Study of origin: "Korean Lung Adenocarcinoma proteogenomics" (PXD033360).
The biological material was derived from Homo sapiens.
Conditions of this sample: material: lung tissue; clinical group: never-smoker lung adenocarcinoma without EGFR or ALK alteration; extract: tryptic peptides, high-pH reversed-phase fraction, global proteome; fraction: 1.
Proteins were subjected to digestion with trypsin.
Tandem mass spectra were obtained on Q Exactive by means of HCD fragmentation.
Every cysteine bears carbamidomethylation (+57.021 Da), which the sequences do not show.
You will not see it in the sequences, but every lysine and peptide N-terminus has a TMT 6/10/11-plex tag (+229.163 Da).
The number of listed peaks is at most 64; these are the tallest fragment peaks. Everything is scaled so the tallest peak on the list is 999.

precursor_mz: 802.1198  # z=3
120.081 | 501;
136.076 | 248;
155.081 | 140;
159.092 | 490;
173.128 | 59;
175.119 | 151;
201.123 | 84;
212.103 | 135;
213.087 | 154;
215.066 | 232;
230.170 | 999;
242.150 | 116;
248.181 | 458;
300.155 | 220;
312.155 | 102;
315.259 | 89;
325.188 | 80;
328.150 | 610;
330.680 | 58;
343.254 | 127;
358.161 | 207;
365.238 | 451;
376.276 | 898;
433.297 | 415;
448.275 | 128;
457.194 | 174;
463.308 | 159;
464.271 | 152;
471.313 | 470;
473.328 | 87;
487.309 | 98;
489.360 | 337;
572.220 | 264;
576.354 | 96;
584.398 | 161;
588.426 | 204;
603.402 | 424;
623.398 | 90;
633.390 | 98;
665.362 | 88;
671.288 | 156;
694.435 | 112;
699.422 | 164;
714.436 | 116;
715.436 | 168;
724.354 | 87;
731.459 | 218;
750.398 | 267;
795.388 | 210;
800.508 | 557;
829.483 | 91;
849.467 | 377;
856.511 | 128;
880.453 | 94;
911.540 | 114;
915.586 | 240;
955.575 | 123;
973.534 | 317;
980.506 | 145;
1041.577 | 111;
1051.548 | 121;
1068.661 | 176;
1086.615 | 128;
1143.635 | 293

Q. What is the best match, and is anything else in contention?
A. IQLMNSGIGWFQPDVLK, 99%

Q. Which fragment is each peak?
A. imm. F (120.081) | imm. W (159.092) | intact tag (230.170) | internal PDV (312.155) | a1 (315.259) | b1 (343.254) | y1 (376.276) | b2 (471.313) | y2 (489.360) | b3 (584.398) | y3 (588.426) | b4 (715.436) | y5 (800.508) | b5 (829.483) | y6-NH3 (911.540) | b7 (973.534) | b8 (1086.615) | b9 (1143.635)

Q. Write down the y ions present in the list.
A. y1, y2, y3 and y5.

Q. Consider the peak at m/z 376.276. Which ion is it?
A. Assignment for m/z 376.276: y1, i.e. the last residue (K), charge 1+.

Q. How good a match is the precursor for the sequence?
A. Theory gives m/z 802.1203; the error is then -0.6 ppm.

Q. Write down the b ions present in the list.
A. b1, b2, b3, b4, b5, b7, b8 and b9.